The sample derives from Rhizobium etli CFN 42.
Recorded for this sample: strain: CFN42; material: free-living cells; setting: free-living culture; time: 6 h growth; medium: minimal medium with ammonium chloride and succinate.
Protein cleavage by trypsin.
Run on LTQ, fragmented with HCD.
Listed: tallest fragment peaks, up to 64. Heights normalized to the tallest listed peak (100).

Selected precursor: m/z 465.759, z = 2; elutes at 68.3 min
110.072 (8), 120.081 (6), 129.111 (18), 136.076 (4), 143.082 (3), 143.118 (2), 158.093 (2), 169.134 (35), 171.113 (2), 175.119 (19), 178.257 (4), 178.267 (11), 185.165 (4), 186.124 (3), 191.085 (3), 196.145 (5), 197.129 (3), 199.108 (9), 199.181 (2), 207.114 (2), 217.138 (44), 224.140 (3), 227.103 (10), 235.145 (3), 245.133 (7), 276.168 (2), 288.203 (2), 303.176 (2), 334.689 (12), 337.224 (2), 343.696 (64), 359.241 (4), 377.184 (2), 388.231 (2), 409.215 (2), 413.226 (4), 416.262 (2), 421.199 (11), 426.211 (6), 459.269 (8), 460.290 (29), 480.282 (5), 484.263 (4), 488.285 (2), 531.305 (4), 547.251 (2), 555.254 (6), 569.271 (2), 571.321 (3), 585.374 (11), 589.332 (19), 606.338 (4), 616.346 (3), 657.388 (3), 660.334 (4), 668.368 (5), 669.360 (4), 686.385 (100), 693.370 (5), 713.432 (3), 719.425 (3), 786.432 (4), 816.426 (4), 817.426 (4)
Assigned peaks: {"y6": 686.385, "y6^2": 343.696, "a2": 217.138, "y4": 460.290, "y1": 175.119, "y5": 589.332, "y6-H2O^2": 334.689, "internal PE": 227.103, "internal PE-CO": 199.108, "b2": 245.133, "y7": 817.426, "y6-NH3": 669.360, "y3": 359.241, "y5-H2O": 571.321, "y1-NH3": 158.093, "y2": 288.203, "y7^2": 409.215}
Potential peptides:
1. IMPETALR [firm, 99%]
Mods: none | Chemical formula: C40H71N11O12S | Matched intensity: 59% | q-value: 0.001 | Source protein: 3-methylmercaptopropionyl-CoA dehydrogenase (acd1, Q2KCR1) | Species: Rhizobium etli | Observed mass: 929.503 Da | Order not shown by the fragments: none